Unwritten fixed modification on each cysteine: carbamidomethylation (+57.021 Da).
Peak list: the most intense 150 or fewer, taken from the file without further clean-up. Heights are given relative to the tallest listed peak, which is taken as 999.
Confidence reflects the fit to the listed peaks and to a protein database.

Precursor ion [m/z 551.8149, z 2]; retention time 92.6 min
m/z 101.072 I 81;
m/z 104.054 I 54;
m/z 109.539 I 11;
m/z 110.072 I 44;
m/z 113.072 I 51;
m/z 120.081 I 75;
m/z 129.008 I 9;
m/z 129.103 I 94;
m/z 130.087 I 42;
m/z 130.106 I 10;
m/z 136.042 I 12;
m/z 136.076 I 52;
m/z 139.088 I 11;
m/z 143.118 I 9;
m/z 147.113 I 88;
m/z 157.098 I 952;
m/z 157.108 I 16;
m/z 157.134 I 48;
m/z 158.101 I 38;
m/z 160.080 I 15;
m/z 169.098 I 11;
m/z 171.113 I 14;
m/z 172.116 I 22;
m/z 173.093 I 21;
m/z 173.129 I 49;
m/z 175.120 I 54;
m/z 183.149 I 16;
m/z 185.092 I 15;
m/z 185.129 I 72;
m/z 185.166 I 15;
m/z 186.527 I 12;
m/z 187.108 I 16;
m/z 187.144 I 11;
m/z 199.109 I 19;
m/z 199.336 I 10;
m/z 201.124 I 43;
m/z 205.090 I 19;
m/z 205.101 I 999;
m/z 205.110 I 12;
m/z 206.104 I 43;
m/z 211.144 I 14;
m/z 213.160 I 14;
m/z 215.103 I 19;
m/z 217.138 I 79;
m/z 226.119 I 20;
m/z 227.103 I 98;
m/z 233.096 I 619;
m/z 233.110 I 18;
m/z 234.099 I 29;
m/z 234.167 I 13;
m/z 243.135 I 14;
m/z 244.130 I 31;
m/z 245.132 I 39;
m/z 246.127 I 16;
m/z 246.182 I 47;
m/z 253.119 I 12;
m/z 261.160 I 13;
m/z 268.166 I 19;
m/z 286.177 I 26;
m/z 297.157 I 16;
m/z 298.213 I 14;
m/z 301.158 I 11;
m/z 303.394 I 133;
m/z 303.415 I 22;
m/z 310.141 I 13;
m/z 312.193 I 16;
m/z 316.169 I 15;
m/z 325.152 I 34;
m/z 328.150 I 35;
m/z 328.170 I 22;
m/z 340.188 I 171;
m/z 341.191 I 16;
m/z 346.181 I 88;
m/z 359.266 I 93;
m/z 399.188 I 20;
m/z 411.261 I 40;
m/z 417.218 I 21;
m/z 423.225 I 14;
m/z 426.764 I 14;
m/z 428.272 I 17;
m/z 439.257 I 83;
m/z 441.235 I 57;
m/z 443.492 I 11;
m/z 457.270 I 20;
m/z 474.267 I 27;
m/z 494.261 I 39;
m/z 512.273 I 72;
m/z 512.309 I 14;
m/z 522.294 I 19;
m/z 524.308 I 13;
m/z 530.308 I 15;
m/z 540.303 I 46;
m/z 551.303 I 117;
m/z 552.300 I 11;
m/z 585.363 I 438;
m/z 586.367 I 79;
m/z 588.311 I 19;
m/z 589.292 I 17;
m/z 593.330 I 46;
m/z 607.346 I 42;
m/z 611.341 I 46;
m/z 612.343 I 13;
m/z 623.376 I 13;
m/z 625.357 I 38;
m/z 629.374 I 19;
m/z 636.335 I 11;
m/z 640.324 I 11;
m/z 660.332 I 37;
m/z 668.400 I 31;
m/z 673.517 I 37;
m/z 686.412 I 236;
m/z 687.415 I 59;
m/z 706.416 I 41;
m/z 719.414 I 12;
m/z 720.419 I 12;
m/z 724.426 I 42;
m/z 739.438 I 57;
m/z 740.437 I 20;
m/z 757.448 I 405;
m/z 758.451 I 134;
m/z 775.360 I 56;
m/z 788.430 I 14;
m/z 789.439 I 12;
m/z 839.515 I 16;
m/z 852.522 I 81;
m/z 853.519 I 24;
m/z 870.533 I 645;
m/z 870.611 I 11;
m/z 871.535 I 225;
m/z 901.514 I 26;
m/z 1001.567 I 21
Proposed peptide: TMLATPELVK
Confidence: confident, 99%
Modifications: none
Elemental formula: C49H87N11O15S
Precursor error: +4.4 ppm
Backbone bonds with an ion: 8 of 9
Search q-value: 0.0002
Neutral mass: 1101.615 Da
Specificity: one end was not made by the enzyme
Interpreted peaks: 147.113: y1; 246.182: y2; 359.266: y3; 585.363: y5; 686.412: y6; 757.448: y7; 870.533: y8; 1001.567: y9; 233.096: b2; 346.181: b3; 417.218: b4; 129.103: y1-H2O; 130.087: y1-NH3; 668.400: y6-H2O; 739.438: y7-H2O; 852.522: y8-H2O; 426.764: y8-H2O++; 328.170: b3-H2O; 205.101: a2; 157.134: int. LA-CO; 171.113: int. TP-CO; 173.093: int. AT; 185.129: int. LA; 185.166: int. LV-CO; 199.109: int. TP; 213.160: int. LV; 217.138: int. ML-CO; 227.103: int. PE; 243.135: int. EL; 245.132: int. ML; 268.166: int. LAT-H2O; 286.177: int. LAT; 310.141: int. TPE-H2O; 316.169: int. MLA; 328.150: int. TPE; 340.188: int. PEL; 399.188: int. ATPE; 439.257: int. PELV; 441.235: int. TPEL; 104.054: immonium M; 130.106: y1-H2O isotope; 206.104: a2 isotope; 234.099: b2 isotope; 341.191: int. PEL isotope; 586.367: y5 isotope; 687.415: y6 isotope; 740.437: y7-H2O isotope; 758.451: y7 isotope; 853.519: y8-H2O isotope; 871.535: y8 isotope

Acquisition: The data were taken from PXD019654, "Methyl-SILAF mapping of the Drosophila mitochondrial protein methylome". Sample source (organism): Drosophila melanogaster. Proteins were cut into peptides with trypsin. Fragmentation type: HCD.